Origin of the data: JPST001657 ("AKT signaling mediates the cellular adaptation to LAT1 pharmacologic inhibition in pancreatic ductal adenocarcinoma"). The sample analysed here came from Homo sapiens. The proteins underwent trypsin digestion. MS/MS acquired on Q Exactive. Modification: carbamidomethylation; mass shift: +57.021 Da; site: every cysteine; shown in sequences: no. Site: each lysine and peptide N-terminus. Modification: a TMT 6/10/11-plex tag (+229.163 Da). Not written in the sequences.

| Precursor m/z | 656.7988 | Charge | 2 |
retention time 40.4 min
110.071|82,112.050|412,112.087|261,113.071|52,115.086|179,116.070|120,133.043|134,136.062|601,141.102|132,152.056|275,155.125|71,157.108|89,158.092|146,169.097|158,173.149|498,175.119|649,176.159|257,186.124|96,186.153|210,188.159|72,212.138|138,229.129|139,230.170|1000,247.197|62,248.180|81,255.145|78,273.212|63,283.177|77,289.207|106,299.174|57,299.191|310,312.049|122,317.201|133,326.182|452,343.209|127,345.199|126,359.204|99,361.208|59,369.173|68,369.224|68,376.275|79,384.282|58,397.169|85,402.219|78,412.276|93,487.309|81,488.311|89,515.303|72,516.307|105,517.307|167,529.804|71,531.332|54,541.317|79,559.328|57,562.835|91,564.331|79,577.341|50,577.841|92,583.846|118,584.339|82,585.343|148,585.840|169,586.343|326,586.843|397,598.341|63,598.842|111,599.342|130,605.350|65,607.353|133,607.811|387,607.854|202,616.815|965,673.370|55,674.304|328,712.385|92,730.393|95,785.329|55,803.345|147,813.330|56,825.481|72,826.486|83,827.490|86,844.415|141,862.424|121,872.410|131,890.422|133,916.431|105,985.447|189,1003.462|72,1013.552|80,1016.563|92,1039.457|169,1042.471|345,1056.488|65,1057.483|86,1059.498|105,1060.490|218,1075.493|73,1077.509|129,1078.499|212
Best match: S[+79.9663]LEGGGCPAR
Match probability: 0.99
Modified residues: phosphorylation on S1
Formula: C47[13C]4H87N15[15N]O20PS
Calculated mass: 1311.5845 Da
Error: -1.1 ppm
Explained intensity: 29%
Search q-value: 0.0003
Protein: FH1/FH2 domain-containing protein 1 (FHOD1, Q9Y613)
Neutral mass: 1311.583 Da
Residues the ladder does not order: G4-C7, P8-A9
Peak labels:
230.170  whole tag
175.119  y1
326.182  y3-NH3
607.811  parent-H3PO4++
674.304  y7
112.087  imm(R-NH3)
803.345  y8
158.092  y1-NH3
229.129  y2-NH3
133.043  imm(C(cam))
872.410  b7-H3PO4
343.209  y3
916.431  y9
412.276  b2-H3PO4
712.385  b6-H3PO4
157.108  y1-H2O
397.169  b1
541.317  b3-H3PO4
369.173  a1
598.341  b4-H3PO4
785.329  y8-H2O